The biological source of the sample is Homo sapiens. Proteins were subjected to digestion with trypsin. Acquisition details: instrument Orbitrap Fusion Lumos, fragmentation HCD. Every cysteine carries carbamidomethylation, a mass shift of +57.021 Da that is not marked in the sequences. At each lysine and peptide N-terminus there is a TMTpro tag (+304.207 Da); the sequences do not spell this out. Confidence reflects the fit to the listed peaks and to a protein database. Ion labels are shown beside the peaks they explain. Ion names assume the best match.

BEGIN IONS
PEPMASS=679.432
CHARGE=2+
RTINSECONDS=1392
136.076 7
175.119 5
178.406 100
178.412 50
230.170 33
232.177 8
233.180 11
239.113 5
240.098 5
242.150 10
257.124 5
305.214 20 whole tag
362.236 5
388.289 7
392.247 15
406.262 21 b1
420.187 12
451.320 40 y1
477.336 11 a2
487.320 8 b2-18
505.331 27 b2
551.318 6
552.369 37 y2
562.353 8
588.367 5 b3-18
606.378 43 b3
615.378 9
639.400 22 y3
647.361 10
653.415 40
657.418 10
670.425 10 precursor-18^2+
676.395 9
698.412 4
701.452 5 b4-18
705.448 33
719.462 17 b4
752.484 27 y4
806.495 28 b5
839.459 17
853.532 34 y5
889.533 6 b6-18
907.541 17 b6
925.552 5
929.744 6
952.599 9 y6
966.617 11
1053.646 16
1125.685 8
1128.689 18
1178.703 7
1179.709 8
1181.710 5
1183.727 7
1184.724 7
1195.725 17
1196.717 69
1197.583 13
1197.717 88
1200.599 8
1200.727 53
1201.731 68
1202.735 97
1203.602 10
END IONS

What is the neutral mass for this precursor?
That works out to 1356.849 Da: (m/z − 1.00728) × 2.

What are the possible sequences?
TVTLSTK
Reliability: 0.99

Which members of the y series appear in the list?
y1, y2, y3, y4, y5 and y6.

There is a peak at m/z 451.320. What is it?
The peak at m/z 451.320 belongs to y1, i.e. the last residue (K), charge 1+.